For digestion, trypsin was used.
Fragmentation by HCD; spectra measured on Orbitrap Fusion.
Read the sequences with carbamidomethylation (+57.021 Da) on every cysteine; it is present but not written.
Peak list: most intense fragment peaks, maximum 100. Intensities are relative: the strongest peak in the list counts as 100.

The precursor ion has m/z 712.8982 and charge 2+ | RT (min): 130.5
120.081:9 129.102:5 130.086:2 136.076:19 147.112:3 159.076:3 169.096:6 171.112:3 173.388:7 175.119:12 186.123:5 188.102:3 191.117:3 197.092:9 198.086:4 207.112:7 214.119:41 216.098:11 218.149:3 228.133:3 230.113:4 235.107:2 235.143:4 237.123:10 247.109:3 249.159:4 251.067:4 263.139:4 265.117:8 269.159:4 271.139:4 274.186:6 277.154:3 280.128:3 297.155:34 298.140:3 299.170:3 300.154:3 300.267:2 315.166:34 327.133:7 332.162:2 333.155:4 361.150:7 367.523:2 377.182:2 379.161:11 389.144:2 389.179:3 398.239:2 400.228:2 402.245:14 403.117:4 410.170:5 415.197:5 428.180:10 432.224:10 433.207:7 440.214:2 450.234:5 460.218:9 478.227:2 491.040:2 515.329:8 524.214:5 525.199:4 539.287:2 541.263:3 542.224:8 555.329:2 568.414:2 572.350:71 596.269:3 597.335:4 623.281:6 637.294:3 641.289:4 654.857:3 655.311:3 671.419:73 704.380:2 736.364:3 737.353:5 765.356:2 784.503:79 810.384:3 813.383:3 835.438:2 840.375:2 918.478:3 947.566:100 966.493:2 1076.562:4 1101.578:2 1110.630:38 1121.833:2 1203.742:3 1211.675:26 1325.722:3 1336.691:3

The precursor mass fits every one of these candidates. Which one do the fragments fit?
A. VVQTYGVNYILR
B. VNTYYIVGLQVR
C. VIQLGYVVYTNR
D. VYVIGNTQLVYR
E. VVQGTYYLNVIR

B, that is, VNTYYIVGLQVR.

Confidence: 99%
Peak assignments:
136.076  imm. Y
171.112  internal GL
175.119  y1
186.123  a2
188.102  internal NT-CO
197.092  b2-NH3
198.086  internal NT-H2O
214.119  b2
216.098  internal NT
228.133  internal QV
237.123  internal TY-CO
247.109  internal TY-H2O
249.159  internal YI-CO
265.117  internal TY
274.186  y2
277.154  internal YI
297.155  b3-H2O
298.140  b3-NH3
299.170  internal GLQ
315.166  b3
327.133  internal YY
361.150  internal NTY-H2O
379.161  internal NTY
398.239  internal VGLQ
402.245  y3
410.170  internal TYY-H2O
428.180  internal TYY
440.214  internal YYI
450.234  a4
460.218  b4-H2O
478.227  b4
515.329  y4
539.287  internal YYIV
541.263  internal TYYI
542.224  internal NTYY
555.329  y5-NH3
572.350  y5
597.335  y10-H2O++
623.281  b5-H2O
641.289  b5
671.419  y6
704.380  p-NH3++
736.364  b6-H2O
737.353  b6-NH3
784.503  y7
835.438  b7-H2O
947.566  y8
1110.630  y9
1211.675  y10
1325.722  y11